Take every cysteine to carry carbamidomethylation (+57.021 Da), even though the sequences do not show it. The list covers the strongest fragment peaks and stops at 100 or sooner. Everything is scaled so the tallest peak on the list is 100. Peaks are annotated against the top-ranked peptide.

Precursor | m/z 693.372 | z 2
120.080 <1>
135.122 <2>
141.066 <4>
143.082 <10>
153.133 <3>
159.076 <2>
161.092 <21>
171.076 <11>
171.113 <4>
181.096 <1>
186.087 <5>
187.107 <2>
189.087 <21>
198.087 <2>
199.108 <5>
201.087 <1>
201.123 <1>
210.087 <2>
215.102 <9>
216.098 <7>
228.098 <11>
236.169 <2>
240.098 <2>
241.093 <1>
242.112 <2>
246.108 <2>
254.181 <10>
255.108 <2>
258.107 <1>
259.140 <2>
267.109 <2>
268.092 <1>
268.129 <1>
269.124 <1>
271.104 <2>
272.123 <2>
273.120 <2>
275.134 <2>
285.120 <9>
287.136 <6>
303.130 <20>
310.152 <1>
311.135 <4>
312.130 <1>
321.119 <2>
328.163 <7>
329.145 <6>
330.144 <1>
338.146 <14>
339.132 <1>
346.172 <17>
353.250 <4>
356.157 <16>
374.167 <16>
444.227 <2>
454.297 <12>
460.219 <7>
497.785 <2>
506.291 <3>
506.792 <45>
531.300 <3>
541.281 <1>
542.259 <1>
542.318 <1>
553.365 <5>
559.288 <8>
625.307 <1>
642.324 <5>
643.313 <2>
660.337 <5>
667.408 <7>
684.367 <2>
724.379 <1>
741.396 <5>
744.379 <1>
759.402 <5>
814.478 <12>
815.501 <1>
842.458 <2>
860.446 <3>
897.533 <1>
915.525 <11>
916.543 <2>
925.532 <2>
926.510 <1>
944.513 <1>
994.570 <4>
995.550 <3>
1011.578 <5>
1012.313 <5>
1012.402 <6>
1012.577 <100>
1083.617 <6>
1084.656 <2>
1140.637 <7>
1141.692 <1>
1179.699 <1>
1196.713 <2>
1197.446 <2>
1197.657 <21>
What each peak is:
m/z 1012.577: y9
m/z 506.792: y9^2
m/z 189.087: b2
m/z 1197.657: y12
m/z 161.092: a2
m/z 303.130: b4
m/z 346.172: a5
m/z 356.157: b5-H2O
m/z 374.167: b5
m/z 814.478: y7
m/z 454.297: y4
m/z 171.076: b2-H2O
m/z 228.098: b3-H2O
m/z 915.525: y8
m/z 254.181: y2
m/z 285.120: b4-H2O
m/z 559.288: internal PTFNV
m/z 667.408: y6
m/z 460.219: internal PTFN
m/z 1140.637: y11
m/z 216.098: internal TGG
m/z 1083.617: y10
m/z 287.136: internal TGGA
m/z 186.087: internal GGA
m/z 660.337: internal PTFNVT
m/z 199.108: internal PT
m/z 553.365: y5
m/z 994.570: y9-H2O
m/z 353.250: y3
m/z 171.113: internal PT-CO
m/z 141.066: internal TG-H2O
m/z 153.133: y1
m/z 995.550: y9-NH3
m/z 684.367: precursor-H2O^2
m/z 497.785: y9-H2O^2
m/z 159.076: internal TG
m/z 236.169: y2-H2O
m/z 198.087: internal TGG-H2O
m/z 275.134: a4
m/z 135.122: y1-H2O
m/z 246.108: b3
m/z 916.543: y8+i
m/z 201.123: internal VT
m/z 181.096: internal PT-H2O
m/z 120.080: imm(F)
Leading candidate: STGGAPTFNVTVTK(+6.02), 0.99
Mods: a heavy SILAC label on K14 | Calculated mass: 1384.7294 Da | From protein: Profilin-1 (PFN1, P07737) | Position in protein: 92-105 | Organism: Homo sapiens | Measured neutral mass: 1384.729 Da | Order taken from the database: S1-T2

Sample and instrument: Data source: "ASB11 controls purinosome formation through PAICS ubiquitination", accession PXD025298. Sample origin: Homo sapiens. Conditions of this sample: material: kidney cells; treatment: proteasome inhibitor MG132; dose: 1 mM; time: 16 hours; medium: SILAC DMEM with 10% dialyzed fetal bovine serum; extract: K-ε-GG ubiquitin remnant peptide enrichment; method: SILAC (heavy Arg10/Lys6 vs light), Orbitrap Elite; silac mix: ASB11 overexpression (heavy) vs empty vector (light). The digestion used trypsin. The data were collected using HCD fragmentation.